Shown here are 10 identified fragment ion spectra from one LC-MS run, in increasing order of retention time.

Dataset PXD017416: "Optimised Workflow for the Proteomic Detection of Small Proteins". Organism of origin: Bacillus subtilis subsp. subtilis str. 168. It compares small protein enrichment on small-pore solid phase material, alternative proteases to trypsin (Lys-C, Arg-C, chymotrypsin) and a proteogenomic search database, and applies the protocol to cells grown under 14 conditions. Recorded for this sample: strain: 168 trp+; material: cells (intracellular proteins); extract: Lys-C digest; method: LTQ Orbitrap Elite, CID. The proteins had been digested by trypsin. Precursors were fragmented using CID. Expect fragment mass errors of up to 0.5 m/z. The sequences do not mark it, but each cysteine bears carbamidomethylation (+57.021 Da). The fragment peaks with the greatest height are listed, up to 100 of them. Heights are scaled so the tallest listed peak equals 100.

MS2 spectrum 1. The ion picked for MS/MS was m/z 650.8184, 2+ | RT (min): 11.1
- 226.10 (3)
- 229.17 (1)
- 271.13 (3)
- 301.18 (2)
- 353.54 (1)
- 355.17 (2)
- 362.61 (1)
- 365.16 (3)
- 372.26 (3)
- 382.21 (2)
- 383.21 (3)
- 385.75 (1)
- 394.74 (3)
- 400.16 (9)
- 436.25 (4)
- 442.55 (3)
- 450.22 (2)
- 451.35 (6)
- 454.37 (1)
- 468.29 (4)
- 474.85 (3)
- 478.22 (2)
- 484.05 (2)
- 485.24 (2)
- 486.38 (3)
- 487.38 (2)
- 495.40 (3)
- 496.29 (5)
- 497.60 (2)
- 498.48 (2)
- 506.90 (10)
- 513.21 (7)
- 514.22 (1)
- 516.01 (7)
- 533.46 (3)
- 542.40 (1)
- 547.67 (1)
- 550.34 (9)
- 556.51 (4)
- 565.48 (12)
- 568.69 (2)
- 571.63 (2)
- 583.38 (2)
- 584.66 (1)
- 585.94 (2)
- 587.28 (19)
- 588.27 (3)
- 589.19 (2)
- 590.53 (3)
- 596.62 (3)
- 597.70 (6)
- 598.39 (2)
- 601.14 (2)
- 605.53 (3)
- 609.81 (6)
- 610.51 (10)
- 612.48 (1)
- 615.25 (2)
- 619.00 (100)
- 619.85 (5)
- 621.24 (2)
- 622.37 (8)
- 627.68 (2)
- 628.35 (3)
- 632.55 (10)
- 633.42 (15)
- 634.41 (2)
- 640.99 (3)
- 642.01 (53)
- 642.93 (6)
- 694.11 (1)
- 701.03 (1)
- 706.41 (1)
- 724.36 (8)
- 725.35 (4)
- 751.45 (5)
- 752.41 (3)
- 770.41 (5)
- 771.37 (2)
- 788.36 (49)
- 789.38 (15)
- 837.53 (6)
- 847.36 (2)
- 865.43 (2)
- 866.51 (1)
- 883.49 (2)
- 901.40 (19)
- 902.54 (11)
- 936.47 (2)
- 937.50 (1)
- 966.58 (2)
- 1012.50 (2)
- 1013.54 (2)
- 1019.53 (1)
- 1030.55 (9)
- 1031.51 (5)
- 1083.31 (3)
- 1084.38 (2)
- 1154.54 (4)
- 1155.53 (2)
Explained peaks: 271.13 [b(3)], 365.16 [y(3)], 372.26 [a(4)], 382.21 [b(4)-H2O], 383.21 [b(4)-NH3], 400.16 [b(4)], 436.25 [y(4)], 485.24 [a(5)], 496.29 [b(5)-NH3], 506.90 [y(9)-H2O++], 513.21 [b(5)], 514.22 [b(5) iso1], 550.34 [y(5)], 565.48 [y(10)++], 622.37 [y(11)++ or a(6)], 633.42 [b(6)-NH3 or y(6)-H2O], 642.01 [precursor-H2O++], 751.45 [b(7)], 752.41 [b(7) iso1], 770.41 [y(7)-H2O], 788.36 [y(7)], 789.38 [y(7) iso1], 847.36 [b(8)-H2O], 865.43 [b(8)], 883.49 [y(8)-H2O], 901.40 [y(8)], 902.54 [y(8) iso1], 936.47 [b(9)], 937.50 [b(9) iso1], 1030.55 [y(9)], 1031.51 [y(9) iso1], 1154.54 [b(11)], 1155.53 [b(11) iso1]
Best match: GNVEIHTNAM[Oxidation]AK
Estimated probability: 99%
Theoretical neutral mass: 1299.6241 Da

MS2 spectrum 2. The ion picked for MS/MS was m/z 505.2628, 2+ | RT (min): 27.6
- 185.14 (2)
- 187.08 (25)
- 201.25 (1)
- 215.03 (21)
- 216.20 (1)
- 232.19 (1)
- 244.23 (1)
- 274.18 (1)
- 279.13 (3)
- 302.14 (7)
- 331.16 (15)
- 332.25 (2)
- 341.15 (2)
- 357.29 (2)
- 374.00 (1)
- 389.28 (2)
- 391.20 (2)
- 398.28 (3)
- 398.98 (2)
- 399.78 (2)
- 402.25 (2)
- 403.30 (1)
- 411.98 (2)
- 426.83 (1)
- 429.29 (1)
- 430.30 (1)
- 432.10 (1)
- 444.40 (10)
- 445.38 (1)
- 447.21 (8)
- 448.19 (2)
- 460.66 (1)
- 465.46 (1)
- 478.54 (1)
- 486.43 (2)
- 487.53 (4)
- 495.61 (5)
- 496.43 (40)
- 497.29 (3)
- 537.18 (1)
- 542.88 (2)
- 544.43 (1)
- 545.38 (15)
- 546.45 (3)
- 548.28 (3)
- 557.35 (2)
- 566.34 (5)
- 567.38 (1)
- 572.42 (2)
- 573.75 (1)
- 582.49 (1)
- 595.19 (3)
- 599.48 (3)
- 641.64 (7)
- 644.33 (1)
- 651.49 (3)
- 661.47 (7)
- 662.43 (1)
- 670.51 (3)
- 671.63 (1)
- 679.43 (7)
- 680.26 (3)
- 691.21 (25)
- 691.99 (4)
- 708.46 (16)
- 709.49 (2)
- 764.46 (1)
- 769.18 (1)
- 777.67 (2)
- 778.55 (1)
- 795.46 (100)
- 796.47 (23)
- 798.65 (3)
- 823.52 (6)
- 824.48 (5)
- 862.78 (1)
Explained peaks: 187.08 [a(2)], 215.03 [b(2)], 302.14 [b(3)], 331.16 [y(3)], 398.28 [y(7)++], 444.40 [y(4)], 445.38 [y(4) iso1], 447.21 [b(4)-H2O], 448.19 [b(4)-H2O iso1], 496.43 [precursor-H2O++], 545.38 [y(5)], 546.45 [y(5) iso1], 548.28 [b(5)-H2O], 566.34 [b(5)], 567.38 [b(5) iso1], 661.47 [b(6)-H2O], 662.43 [b(6)-H2O iso1], 679.43 [b(6)], 680.26 [b(6) iso1], 708.46 [y(6)], 709.49 [y(6) iso1], 795.46 [y(7)], 796.47 [y(7) iso1]
Best match: DVSYTLPSK
Estimated probability: 99%
Theoretical neutral mass: 1008.5128 Da

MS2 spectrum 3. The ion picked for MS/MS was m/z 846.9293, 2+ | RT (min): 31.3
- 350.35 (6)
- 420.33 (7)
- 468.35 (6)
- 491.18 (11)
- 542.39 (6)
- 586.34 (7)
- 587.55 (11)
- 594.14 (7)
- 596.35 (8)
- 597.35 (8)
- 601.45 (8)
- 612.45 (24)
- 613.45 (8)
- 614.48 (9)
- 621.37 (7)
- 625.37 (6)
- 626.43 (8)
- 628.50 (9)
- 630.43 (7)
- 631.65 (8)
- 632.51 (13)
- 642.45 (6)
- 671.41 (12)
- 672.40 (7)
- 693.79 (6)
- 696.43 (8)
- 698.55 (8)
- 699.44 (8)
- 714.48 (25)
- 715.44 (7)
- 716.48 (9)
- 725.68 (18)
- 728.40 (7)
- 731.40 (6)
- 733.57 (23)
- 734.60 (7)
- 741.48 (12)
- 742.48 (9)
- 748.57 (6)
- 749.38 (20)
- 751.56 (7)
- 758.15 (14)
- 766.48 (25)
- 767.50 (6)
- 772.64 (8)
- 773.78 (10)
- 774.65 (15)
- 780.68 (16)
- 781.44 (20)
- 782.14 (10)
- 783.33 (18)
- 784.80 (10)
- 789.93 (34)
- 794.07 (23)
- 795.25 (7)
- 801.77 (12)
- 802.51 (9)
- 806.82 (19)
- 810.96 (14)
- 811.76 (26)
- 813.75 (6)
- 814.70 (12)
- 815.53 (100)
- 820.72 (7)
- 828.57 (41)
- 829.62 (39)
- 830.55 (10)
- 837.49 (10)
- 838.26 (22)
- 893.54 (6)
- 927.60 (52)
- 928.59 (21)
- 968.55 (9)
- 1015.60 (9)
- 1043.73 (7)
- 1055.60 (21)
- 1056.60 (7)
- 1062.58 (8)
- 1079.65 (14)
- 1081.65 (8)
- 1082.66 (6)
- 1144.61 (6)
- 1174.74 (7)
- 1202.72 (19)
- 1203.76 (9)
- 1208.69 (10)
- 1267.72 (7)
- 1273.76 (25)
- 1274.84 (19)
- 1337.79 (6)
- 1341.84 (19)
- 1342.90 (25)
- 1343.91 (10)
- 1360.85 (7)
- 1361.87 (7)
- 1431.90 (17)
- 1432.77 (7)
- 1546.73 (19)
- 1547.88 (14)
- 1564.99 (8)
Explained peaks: 420.33 [y(4)], 612.45 [b(6)], 613.45 [b(6) iso1], 621.37 [y(6)-NH3], 716.48 [b(14)++], 766.48 [y(7)], 767.50 [y(7) iso1], 838.26 [precursor-H2O++], 927.60 [b(9)], 928.59 [b(9) iso1], 968.55 [y(9)], 1055.60 [b(10)], 1056.60 [b(10) iso1], 1081.65 [y(10)], 1082.66 [y(10) iso1], 1174.74 [a(11)], 1202.72 [b(11)], 1203.76 [b(11) iso1], 1267.72 [y(12)], 1273.76 [b(12)], 1274.84 [b(12) iso1], 1360.85 [b(13)], 1361.87 [b(13) iso1], 1431.90 [b(14)], 1432.77 [b(14) iso1], 1546.73 [b(15)], 1547.88 [b(15) iso1]
Best match: VGRLGELSDQFASADK
Estimated probability: 99%
Theoretical neutral mass: 1691.8479 Da

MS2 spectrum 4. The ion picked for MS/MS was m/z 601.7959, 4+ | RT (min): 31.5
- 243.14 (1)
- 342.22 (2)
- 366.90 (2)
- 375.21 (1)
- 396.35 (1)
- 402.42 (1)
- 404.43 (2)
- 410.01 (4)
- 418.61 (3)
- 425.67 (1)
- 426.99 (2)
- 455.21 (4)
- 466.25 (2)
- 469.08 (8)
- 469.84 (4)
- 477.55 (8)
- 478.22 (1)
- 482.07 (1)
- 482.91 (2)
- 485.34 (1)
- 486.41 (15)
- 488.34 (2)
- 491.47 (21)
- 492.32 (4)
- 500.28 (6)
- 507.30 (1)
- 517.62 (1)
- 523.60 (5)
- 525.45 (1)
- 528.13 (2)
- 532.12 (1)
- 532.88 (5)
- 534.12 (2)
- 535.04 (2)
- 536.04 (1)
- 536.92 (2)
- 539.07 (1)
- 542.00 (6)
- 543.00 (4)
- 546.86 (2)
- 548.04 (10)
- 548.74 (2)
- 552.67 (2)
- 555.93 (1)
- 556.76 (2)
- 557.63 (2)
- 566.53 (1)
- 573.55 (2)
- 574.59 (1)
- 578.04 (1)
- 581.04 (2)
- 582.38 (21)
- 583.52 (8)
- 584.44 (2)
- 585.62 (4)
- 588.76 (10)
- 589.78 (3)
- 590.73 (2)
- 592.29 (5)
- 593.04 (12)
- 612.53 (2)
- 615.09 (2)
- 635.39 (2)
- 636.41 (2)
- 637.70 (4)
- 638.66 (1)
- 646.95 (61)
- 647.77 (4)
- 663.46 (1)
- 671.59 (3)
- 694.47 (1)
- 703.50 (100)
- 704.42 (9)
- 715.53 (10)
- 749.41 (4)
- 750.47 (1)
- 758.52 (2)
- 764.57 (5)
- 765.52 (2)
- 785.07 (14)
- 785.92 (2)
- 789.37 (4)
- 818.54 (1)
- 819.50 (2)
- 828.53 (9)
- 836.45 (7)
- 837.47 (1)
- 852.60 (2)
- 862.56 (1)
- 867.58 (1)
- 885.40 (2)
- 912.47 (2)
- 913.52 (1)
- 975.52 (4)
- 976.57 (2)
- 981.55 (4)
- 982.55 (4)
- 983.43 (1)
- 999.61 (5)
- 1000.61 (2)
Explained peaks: 491.47 [b(8)-H2O++], 548.04 [b(9)-H2O++], 556.76 [b(9)++], 582.38 [y(9)++], 646.95 [y(10)++], 703.50 [y(11)++], 715.53 [y(17)+++], 749.41 [b(6)], 750.47 [b(6) iso1], 785.07 [y(12)++], 828.53 [y(13)++], 836.45 [b(7)], 837.47 [b(7) iso1], 981.55 [b(8)-H2O], 982.55 [b(8)-NH3], 983.43 [b(8)-NH3 iso1]
Best match: LFRFANSYLEVM[Oxidation]NERENQK
Estimated probability: 99%
Theoretical neutral mass: 2403.1641 Da

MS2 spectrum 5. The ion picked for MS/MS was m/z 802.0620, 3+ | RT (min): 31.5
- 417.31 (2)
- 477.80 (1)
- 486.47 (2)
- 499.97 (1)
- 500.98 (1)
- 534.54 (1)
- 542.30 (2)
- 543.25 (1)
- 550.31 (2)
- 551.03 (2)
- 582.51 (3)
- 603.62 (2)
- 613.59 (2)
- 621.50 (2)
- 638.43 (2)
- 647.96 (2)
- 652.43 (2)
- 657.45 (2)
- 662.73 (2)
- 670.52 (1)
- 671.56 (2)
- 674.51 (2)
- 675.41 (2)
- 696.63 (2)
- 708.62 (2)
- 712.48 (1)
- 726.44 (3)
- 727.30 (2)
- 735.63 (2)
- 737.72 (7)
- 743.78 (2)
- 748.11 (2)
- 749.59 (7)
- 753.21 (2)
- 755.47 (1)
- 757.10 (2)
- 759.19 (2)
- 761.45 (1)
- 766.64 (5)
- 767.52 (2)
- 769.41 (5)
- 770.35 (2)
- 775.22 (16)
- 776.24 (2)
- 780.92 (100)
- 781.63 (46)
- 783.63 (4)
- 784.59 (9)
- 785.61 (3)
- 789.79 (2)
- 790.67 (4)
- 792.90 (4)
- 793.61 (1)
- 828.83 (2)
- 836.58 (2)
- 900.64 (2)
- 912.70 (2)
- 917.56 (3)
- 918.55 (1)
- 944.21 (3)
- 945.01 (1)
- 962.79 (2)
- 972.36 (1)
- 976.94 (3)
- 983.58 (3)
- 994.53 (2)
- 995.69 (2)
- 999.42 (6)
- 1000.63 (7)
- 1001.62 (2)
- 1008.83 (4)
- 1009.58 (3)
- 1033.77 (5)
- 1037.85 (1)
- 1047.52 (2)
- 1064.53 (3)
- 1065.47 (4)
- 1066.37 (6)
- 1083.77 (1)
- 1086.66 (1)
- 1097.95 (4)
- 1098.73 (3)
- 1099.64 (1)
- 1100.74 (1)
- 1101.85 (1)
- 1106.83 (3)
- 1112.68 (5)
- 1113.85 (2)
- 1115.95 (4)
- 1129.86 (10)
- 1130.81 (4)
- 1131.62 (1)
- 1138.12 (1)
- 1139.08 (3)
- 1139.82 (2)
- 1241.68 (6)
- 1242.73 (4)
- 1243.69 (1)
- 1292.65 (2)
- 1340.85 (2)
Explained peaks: 582.51 [y(9)++], 674.51 [y(5)], 749.59 [b(6)], 784.59 [y(12)++], 917.56 [y(7)], 918.55 [y(7) iso1], 944.21 [b(15)++], 994.53 [y(16)++], 1047.52 [y(8)-NH3], 1064.53 [y(8)], 1112.68 [b(9)], 1113.85 [b(9) iso1], 1129.86 [b(18)++], 1241.68 [b(10)], 1242.73 [b(10) iso1]
Best match: LFRFANSYLEVM[Oxidation]NERENQK
Estimated probability: 99%
Theoretical neutral mass: 2403.1641 Da

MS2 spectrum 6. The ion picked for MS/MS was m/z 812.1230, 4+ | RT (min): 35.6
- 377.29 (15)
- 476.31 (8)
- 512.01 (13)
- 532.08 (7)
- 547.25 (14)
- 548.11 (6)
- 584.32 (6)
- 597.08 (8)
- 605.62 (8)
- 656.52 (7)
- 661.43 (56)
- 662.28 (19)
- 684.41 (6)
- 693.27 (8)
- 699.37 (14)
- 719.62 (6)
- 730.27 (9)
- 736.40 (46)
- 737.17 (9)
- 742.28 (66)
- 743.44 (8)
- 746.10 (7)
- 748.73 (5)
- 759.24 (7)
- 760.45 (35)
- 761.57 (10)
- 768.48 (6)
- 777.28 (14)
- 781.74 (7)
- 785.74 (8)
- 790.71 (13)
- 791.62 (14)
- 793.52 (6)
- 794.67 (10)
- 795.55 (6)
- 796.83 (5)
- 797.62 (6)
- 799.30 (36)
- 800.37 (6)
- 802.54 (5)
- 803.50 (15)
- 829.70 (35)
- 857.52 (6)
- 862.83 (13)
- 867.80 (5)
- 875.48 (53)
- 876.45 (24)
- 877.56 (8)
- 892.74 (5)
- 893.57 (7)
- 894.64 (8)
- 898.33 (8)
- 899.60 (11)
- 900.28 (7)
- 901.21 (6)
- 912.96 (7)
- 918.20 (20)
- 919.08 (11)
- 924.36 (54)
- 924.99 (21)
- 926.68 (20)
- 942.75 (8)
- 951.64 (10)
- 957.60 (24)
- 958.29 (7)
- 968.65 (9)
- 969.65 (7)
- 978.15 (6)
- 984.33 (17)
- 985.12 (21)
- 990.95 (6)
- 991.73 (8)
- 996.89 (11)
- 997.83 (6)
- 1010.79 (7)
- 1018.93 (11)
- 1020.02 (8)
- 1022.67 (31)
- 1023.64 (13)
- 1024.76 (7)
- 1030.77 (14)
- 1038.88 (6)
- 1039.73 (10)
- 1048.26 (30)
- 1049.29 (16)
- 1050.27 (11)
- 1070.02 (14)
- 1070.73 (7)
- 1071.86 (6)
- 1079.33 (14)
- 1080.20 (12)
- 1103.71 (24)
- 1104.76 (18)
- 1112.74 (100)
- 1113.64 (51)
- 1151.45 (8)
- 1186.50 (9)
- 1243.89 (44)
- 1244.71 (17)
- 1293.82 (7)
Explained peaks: 377.29 [y(3)], 476.31 [y(4)], 512.01 [y(9)++], 547.25 [y(5)], 548.11 [y(5) iso1], 661.43 [y(6)], 662.28 [y(6) iso1], 684.41 [b(13)++], 699.37 [b(19)+++], 742.28 [b(20)+++], 760.45 [y(7)], 761.57 [y(7) iso1], 790.71 [y(21)+++], 829.70 [b(22)+++], 857.52 [y(8)-H2O], 875.48 [y(8)], 876.45 [y(8) iso1], 899.60 [y(24)+++], 924.36 [b(25)+++], 926.68 [b(17)++], 942.75 [y(25)+++], 968.65 [y(17)++], 984.33 [b(18)++], 1018.93 [y(18)++], 1022.67 [y(9)], 1023.64 [y(9) iso1], 1030.77 [y(27)+++], 1048.26 [b(19)++], 1103.71 [b(20)-H2O++], 1112.74 [b(20)++], 1151.45 [y(10)], 1186.50 [b(21)++], 1243.89 [b(22)++]
Best match: VGTYEGRNANFTGEHFADQEFDVNAVTEK
Estimated probability: 99%
Theoretical neutral mass: 3244.4697 Da

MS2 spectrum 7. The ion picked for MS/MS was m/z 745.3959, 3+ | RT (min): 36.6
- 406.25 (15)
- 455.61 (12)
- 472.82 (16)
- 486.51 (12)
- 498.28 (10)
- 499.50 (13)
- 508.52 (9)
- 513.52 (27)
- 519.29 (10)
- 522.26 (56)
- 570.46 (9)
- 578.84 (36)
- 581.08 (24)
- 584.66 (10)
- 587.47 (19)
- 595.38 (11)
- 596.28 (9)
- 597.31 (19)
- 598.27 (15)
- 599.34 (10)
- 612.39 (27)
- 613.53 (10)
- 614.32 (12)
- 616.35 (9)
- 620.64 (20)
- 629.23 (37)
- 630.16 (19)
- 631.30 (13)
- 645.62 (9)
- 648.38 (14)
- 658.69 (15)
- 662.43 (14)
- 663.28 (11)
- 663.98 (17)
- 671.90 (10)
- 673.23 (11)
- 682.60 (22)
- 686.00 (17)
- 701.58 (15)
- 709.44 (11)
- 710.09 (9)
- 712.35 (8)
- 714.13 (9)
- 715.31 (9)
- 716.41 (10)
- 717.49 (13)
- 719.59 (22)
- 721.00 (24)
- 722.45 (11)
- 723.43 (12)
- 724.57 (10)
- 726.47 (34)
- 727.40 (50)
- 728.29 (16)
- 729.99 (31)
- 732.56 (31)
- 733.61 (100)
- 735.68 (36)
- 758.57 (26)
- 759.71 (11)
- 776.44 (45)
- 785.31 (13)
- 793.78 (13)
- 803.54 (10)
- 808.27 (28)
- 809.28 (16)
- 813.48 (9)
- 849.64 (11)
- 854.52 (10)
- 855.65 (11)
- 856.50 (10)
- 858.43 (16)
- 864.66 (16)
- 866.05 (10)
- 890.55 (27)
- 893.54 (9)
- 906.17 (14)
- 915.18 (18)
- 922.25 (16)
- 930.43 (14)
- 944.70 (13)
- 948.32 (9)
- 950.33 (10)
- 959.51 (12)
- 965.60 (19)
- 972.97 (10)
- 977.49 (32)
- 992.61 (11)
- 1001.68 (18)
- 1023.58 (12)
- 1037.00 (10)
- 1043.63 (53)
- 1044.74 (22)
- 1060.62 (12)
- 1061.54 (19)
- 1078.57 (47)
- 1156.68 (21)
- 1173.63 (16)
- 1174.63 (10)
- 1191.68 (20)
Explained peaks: 406.25 [y(4)], 472.82 [b(8)++], 519.29 [y(5)], 522.26 [b(9)++], 578.84 [b(10)++], 629.23 [b(11)++], 648.38 [y(6)], 716.41 [b(6)], 729.99 [b(13)++], 758.57 [b(14)++], 776.44 [y(8)], 813.48 [b(7)-NH3], 858.43 [b(16)++], 890.55 [y(9)], 915.18 [b(17)++], 965.60 [b(18)++], 977.49 [y(10)], 1043.63 [b(9)], 1078.57 [y(11)], 1156.68 [b(10)], 1191.68 [y(12)]
Best match: AVIERFNNVLTSNGAEITGTK
Estimated probability: 99%
Theoretical neutral mass: 2233.1703 Da

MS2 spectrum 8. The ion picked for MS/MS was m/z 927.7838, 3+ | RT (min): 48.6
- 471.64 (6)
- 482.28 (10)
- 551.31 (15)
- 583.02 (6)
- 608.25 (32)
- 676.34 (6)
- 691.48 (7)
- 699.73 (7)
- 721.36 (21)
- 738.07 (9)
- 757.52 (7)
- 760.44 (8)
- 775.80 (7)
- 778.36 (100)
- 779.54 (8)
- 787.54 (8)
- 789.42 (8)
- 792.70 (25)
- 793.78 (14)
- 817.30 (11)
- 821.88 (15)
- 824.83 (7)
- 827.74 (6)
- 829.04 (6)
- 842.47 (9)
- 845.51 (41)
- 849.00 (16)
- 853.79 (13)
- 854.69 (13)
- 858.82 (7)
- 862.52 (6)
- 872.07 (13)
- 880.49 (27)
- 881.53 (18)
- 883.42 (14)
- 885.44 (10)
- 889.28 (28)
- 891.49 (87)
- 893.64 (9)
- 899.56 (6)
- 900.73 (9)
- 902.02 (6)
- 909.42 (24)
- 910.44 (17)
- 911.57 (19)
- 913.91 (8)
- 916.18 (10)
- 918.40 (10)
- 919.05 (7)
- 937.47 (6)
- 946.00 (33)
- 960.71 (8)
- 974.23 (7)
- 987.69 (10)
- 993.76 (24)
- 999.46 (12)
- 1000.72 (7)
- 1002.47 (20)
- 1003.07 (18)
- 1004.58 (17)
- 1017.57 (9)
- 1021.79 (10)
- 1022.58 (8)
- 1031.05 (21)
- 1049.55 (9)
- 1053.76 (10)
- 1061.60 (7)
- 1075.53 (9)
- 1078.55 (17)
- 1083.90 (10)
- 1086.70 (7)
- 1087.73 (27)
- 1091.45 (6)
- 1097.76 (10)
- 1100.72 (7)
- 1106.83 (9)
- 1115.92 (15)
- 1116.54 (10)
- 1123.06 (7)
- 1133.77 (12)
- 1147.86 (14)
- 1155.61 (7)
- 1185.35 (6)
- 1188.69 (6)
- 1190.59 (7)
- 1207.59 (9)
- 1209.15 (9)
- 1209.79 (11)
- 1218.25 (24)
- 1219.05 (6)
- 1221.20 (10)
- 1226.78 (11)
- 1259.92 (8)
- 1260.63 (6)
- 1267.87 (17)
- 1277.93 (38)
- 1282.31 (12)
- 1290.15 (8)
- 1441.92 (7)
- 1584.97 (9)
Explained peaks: 551.31 [y(4)], 608.25 [y(5)], 721.36 [y(6)], 760.44 [y(7)-H2O], 778.36 [y(7)], 779.54 [y(7) iso1], 787.54 [b(13)-H2O++], 880.49 [b(15)-H2O++], 883.42 [y(16)++], 885.44 [y(23)+++], 891.49 [y(8)], 946.00 [b(16)++], 993.76 [b(17)-H2O++], 1002.47 [b(17)++], 1004.58 [y(9)], 1031.05 [b(18)++], 1075.53 [y(10)], 1078.55 [b(19)-H2O++], 1087.73 [b(19)++], 1147.86 [y(20)++], 1190.59 [y(11)], 1221.20 [y(21)++], 1226.78 [b(10)], 1260.63 [b(22)++], 1277.93 [y(22)++]
Best match: QVLFQDREPISYDDAIIGLGCEDK
Estimated probability: 99%
Theoretical neutral mass: 2780.3327 Da

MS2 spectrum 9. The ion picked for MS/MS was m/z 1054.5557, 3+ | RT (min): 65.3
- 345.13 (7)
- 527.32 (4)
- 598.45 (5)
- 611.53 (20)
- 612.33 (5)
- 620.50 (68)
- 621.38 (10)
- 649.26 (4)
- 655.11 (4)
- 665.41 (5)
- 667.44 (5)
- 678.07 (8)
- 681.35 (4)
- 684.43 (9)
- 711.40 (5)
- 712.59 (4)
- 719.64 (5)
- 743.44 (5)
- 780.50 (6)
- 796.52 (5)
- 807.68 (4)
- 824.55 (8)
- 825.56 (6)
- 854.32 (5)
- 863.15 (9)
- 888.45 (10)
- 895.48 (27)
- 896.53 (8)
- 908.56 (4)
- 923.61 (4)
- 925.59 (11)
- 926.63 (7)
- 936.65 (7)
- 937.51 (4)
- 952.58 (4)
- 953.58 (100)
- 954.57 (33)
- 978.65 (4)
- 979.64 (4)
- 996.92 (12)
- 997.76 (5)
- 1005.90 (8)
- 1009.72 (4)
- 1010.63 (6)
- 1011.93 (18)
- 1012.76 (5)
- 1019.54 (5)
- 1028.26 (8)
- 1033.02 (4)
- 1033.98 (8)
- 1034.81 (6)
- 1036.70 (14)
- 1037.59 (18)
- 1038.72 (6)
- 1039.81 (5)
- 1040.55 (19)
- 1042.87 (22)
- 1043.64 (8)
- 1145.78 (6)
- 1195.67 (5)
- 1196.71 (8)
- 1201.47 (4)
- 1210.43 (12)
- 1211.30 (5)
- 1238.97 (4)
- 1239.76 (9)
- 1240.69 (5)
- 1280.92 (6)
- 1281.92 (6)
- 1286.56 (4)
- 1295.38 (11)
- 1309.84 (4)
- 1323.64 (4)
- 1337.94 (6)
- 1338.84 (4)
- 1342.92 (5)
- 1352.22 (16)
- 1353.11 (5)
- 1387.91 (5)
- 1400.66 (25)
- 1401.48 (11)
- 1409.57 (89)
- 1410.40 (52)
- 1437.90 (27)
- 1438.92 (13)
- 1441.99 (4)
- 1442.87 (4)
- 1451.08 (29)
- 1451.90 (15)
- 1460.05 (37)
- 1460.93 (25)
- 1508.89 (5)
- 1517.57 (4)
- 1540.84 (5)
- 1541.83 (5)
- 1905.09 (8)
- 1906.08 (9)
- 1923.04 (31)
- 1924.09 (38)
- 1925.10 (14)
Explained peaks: 345.13 [y(3)], 598.45 [b(10)++], 620.50 [y(11)++], 655.11 [b(11)++], 678.07 [y(12)++], 681.35 [b(6)-H2O], 719.64 [b(12)++], 743.44 [y(7)], 780.50 [b(7)-H2O], 863.15 [y(16)++], 888.45 [y(24)+++], 895.48 [b(16)-H2O++], 1005.90 [b(27)+++ or y(27)-H2O+++], 1011.93 [y(27)+++], 1040.55 [y(19)++], 1145.78 [b(20)++], 1195.67 [b(10)], 1210.43 [b(21)++], 1238.97 [b(22)++], 1239.76 [y(11)], 1240.69 [y(11) iso1], 1295.38 [b(23)++], 1400.66 [b(25)-H2O++ or b(25)-NH3++], 1409.57 [b(25)++], 1437.90 [b(12)], 1438.92 [b(12) iso1], 1451.08 [b(26)-H2O++], 1460.05 [b(26)++], 1508.89 [b(13)], 1540.84 [y(14)], 1541.83 [y(14) iso1], 1905.09 [b(17)-H2O], 1906.08 [b(17)-H2O iso1], 1923.04 [b(17)], 1924.09 [b(17) iso1]
Best match: EQIEQAVRQILEAIGEDPNREGLLDTPK
Estimated probability: 99%
Theoretical neutral mass: 3160.6364 Da

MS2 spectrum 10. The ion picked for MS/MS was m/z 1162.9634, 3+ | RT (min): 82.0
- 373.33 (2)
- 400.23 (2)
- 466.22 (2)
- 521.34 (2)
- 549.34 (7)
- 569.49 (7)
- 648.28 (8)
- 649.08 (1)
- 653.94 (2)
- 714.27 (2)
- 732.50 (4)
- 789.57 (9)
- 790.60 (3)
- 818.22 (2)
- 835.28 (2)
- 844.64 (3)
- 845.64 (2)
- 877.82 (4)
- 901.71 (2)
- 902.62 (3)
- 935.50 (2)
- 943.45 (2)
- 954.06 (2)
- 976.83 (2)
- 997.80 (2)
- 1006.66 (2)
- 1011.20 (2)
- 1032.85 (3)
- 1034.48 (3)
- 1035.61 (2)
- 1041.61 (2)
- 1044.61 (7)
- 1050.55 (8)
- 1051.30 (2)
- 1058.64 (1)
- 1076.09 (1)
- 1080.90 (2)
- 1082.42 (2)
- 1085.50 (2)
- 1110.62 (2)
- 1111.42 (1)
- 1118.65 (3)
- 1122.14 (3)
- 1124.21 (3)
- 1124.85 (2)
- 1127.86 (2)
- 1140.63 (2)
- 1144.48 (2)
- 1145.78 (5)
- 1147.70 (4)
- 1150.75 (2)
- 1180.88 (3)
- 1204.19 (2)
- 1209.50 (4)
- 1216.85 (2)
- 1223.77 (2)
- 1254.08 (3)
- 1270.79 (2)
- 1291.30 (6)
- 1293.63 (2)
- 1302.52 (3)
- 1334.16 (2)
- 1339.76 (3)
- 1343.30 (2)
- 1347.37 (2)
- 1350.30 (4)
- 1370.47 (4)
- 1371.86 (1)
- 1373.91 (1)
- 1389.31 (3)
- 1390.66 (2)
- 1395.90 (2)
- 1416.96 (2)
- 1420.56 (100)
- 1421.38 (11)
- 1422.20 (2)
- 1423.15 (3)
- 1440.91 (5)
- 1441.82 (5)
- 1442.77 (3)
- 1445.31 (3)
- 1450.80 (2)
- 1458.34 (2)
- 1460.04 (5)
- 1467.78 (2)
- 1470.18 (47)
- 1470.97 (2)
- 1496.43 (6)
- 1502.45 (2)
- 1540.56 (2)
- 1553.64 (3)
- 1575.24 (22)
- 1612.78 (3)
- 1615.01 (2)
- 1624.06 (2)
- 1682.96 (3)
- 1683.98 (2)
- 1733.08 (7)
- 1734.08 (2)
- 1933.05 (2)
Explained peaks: 549.34 [b(6)], 569.49 [y(5)], 648.28 [b(7)], 649.08 [b(7) iso1], 732.50 [y(6)], 789.57 [y(7)], 790.60 [y(7) iso1], 902.62 [y(8)], 1145.78 [y(10)], 1216.85 [y(11)], 1416.96 [y(13)], 1420.56 [y(27)++], 1450.80 [b(29)-H2O++], 1470.18 [y(28)++], 1575.24 [y(30)++]
Best match: [Gln->pyro-Glu]-QAGVPIVPGSQGIIENVEEAVSLANEIGYPVIIK
Estimated probability: 90%
Theoretical neutral mass: 3485.8658 Da